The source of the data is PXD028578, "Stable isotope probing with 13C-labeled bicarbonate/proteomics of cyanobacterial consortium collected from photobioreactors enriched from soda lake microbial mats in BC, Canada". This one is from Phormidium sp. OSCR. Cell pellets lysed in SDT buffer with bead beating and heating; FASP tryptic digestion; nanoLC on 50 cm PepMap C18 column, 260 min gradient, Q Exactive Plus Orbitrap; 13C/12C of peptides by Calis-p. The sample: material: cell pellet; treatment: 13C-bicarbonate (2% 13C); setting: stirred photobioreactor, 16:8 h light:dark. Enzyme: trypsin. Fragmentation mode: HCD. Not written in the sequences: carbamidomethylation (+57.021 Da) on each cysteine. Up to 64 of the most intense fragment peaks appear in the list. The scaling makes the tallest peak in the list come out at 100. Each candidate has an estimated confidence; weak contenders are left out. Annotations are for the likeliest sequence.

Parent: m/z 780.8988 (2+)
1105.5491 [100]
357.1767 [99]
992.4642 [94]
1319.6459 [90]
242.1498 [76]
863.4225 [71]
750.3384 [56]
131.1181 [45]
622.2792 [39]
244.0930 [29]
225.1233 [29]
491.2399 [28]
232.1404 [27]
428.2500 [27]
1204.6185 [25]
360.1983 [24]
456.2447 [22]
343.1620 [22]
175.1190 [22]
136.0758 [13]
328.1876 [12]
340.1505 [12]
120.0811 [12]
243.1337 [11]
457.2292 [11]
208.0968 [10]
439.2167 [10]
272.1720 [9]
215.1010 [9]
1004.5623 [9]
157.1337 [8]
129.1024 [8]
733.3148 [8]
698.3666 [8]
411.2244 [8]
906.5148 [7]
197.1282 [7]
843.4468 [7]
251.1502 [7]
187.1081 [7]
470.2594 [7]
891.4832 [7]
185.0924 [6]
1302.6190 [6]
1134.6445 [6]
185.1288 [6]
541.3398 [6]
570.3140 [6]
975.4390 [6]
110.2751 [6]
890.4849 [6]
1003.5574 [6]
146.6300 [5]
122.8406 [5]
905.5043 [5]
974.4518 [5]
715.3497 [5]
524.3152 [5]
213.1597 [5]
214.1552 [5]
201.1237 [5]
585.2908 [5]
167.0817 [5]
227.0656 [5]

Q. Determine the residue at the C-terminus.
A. The residue is arginine (R).

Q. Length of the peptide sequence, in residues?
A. Its length is 13 residues.

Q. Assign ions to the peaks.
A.
y1	175.1190
y2	232.1404
y3	360.1983
y4	491.2399
y5	622.2792
y6	750.3384
y7	863.4225
y8	992.4642
y9	1105.5491
y10	1204.6185
y11	1319.6459
b2	242.1498
b3	357.1767
b4	456.2447
b6	698.3666
y6-NH3	733.3148
y8-H2O	974.4518
y8-NH3	975.4390
y11-NH3	1302.6190
y12-H2O(2+)	715.3497
b2-NH3	225.1233
b3-NH3	340.1505
b4-NH3	439.2167
a2	214.1552
a4	428.2500
DV-CO internal	187.1081
VL internal	213.1597
DV internal	215.1010
LE internal	243.1337
QD internal	244.0930
DVL internal	328.1876
QDV internal	343.1620
DVLE internal	457.2292

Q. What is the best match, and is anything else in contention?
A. LQDVLELQMMQGR 99%

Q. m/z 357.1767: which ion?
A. It is b3 at m/z 357.1767: the first 3 residues (LQD), charge 1+.